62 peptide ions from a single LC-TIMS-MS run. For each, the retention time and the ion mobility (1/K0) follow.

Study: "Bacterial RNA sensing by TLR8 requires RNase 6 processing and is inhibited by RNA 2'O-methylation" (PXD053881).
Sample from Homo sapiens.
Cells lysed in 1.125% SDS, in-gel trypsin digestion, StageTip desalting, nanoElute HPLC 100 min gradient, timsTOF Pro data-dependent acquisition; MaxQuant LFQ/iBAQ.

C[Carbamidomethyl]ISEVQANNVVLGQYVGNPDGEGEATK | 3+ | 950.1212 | 66.5 min | 0.974
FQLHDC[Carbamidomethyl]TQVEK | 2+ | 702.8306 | 20.0 min | 0.973
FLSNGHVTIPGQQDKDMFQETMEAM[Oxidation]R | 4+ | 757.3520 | 65.0 min | 0.860
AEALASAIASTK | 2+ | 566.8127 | 33.2 min | 0.924
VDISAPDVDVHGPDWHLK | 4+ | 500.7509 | 63.7 min | 0.793
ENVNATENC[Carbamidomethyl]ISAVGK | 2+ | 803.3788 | 29.9 min | 1.023
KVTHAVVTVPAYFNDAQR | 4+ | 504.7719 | 43.3 min | 0.863
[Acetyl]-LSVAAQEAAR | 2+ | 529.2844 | 28.1 min | 0.853
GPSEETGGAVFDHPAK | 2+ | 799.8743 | 19.3 min | 1.052
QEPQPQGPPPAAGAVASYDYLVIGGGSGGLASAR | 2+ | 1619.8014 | 81.6 min | 1.485
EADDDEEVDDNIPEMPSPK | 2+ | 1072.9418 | 56.4 min | 1.136
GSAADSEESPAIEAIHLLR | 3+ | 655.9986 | 72.4 min | 0.910
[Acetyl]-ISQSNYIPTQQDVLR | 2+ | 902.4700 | 58.0 min | 1.071
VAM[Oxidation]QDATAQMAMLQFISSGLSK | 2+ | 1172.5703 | 89.9 min | 1.286
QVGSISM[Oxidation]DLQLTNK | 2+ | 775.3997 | 62.8 min | 1.008
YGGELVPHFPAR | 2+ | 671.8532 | 47.9 min | 0.977
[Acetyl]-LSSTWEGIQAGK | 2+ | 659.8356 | 55.1 min | 0.948
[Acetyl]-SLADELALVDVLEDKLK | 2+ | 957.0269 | 92.6 min | 1.226
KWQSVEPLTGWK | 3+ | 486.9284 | 52.2 min | 0.765
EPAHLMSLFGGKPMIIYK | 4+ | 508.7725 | 72.9 min | 0.866
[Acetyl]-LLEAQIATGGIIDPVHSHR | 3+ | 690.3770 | 72.4 min | 0.888
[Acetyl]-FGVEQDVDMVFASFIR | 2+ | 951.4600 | 95.4 min | 1.213
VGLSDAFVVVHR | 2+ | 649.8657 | 59.9 min | 0.985
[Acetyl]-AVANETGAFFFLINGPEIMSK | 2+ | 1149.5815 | 93.8 min | 1.256
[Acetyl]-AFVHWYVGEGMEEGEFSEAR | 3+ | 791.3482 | 79.6 min | 0.918
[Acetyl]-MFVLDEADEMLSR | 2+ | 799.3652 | 93.1 min | 1.032
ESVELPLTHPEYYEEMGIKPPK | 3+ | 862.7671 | 71.2 min | 1.047
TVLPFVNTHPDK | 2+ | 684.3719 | 44.0 min | 0.994
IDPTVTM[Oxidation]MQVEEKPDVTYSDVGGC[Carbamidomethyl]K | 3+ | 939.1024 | 57.2 min | 0.995
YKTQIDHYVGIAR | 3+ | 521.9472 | 30.3 min | 0.803
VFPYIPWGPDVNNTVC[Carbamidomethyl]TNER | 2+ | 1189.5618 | 84.0 min | 1.250
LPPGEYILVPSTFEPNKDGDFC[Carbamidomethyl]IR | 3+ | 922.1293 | 81.9 min | 1.000
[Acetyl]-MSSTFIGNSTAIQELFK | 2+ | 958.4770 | 90.4 min | 1.144
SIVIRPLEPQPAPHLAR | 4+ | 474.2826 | 46.6 min | 0.840
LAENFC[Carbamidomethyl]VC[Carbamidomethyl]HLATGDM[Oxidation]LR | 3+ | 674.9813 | 56.5 min | 0.852
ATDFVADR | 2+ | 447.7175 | 14.8 min | 0.785
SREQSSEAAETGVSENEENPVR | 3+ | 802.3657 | 18.7 min | 0.868
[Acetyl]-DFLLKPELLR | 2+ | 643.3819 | 80.8 min | 0.996
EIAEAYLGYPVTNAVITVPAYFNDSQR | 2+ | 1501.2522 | 88.7 min | 1.433
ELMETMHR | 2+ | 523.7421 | 14.1 min | 0.859
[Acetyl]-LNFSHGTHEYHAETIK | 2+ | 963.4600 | 29.2 min | 1.185
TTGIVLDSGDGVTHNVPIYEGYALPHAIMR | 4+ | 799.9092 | 77.1 min | 1.041
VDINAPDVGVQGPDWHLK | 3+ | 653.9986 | 67.1 min | 0.846
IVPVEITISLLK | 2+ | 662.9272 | 86.1 min | 0.989
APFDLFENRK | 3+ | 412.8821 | 51.0 min | 0.725
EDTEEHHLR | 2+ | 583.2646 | 2.8 min | 0.878
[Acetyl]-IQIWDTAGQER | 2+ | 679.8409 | 70.5 min | 0.939
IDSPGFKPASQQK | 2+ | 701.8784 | 46.3 min | 0.977
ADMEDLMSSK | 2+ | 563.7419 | 39.1 min | 0.880
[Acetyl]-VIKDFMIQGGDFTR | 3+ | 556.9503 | 60.1 min | 0.843
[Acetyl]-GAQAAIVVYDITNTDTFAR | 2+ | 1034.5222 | 84.6 min | 1.260
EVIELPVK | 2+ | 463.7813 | 49.8 min | 0.819
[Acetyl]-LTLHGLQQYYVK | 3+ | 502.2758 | 64.0 min | 0.794
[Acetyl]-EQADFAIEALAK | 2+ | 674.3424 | 74.2 min | 0.941
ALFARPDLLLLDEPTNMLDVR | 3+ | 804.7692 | 88.3 min | 0.959
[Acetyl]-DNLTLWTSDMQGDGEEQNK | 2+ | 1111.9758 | 74.7 min | 1.204
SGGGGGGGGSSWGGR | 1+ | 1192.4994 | 7.4 min | 1.488
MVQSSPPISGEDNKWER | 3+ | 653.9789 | 33.2 min | 0.882
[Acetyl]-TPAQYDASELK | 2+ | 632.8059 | 22.8 min | 0.929
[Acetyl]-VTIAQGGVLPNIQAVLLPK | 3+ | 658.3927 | 93.9 min | 0.907
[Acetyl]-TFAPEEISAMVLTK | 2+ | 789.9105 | 88.0 min | 1.039
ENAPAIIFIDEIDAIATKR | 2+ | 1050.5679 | 92.2 min | 1.286